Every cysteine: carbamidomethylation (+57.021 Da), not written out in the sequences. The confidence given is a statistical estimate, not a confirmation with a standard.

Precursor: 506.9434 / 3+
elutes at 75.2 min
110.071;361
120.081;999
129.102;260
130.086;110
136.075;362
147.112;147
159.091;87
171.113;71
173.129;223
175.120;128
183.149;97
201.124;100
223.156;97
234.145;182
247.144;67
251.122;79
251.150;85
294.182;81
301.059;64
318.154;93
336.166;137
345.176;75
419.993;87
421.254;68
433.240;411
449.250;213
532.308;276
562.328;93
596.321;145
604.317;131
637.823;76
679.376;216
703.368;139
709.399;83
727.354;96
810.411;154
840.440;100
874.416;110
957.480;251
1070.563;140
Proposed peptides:
1) IPTHLFMFVAQSK - almost certain
Formula: C72H111N17O17S | Error: +1.3 ppm | Matched intensity: 80% | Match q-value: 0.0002 | Neutral mass: 1517.808 Da | Order taken from the database: P2-T3, A10-Q11
Annotation:
110.07: H immonium
120.08: F immonium
129.10: y1-H2O
130.09: y1-NH3
147.11: y1
171.11: int. VA
183.15: a2
223.16: int. HL-CO
234.15: y2
247.14: int. FV
251.15: int. HL
294.18: b3-H2O
318.15: int. PTH-H2O
336.17: int. PTH
345.18: y3-NH3
421.25: a4
433.24: y4
449.25: b4
532.31: y5
562.33: b5
596.32: int. PTHLF
604.32: y10++
679.38: y6
703.37: y12++
709.40: b6
727.35: int. PTHLFM
810.41: y7
840.44: b7
957.48: y8
1070.56: y9

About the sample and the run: The peptides result from digestion with trypsin. Instrument = Q Exactive HF-X; fragmentation = HCD.